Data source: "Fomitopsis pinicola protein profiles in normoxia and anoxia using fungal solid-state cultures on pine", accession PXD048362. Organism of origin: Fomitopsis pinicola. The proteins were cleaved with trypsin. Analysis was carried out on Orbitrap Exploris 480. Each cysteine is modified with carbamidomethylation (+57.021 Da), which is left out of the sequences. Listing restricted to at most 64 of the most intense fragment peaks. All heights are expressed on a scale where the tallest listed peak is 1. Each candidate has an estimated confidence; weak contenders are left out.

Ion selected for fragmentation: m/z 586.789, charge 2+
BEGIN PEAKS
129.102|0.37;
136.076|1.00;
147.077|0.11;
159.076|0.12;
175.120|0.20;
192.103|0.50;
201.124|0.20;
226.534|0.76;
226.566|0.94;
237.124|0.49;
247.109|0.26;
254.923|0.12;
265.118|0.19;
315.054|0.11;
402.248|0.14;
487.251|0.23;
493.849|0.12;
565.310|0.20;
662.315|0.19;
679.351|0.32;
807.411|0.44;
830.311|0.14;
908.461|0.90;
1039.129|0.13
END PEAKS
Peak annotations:
- y1 +R, 175.12
- y3 +IN, 402.25
- y4 +Y, 565.31
- y5 +N, 679.35
- y7 +GA, 807.41
- y8 +T, 908.46
- b2 +YT, 265.12
- y5-NH3, 662.32
- b2-H2O, 247.11
- a2, 237.12
- int. TG, 159.08
- imm(Y), 136.08
Putative peptide: YTTGANYINR
How sure: 99%
Mods: none | Formula: C51H77N15O17 | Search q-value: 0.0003 | Measured neutral mass: 1171.563 Da